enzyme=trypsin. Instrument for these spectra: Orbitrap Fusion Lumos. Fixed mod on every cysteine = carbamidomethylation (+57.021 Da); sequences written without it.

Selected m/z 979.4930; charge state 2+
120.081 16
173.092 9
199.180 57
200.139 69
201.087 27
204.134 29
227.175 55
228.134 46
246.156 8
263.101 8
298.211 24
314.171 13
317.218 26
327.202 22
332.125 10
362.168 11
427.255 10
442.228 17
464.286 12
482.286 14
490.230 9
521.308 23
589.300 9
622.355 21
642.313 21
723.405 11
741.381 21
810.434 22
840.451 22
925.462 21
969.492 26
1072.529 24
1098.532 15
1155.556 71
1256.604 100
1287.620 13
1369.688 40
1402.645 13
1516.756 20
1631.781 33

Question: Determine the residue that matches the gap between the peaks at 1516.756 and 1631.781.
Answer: Taking the difference yields 115.025, in agreement with aspartate (D), residue mass 115.027.

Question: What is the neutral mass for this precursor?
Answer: Result 1956.971 Da; calc: (m/z − 1.00728) × 2.

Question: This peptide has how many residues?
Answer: It has 17 residues.

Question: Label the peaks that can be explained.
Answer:
y2 +AR 246.156
y4 +HV 482.286
y5 +C 642.313
y6 +V 741.381
y7 +V 840.451
y8 +E 969.492
y9 +E 1098.532
y10 +G 1155.556
y11 +T 1256.604
y12 +L 1369.688
y13 +F 1516.756
y14 +D 1631.781
b2 +NL 228.134
b3 +V 327.202
b4 +D 442.228
b5 +F 589.300
a2 200.139
DF internal 263.101
VDF internal 362.168
imm(F) 120.081

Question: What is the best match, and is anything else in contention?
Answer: NLVDFLTGEEVVCHVAR - almost certain

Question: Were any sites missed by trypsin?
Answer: Zero missed sites.

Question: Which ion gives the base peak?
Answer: The annotation at m/z 1256.604 is y11, which stands for the last 11 residues (TGEEVVCHVAR), charge 1+.

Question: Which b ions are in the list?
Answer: b2, b3, b4 and b5.

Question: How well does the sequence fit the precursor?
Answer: Against the calculated m/z of 979.4936, the error is -0.7 ppm.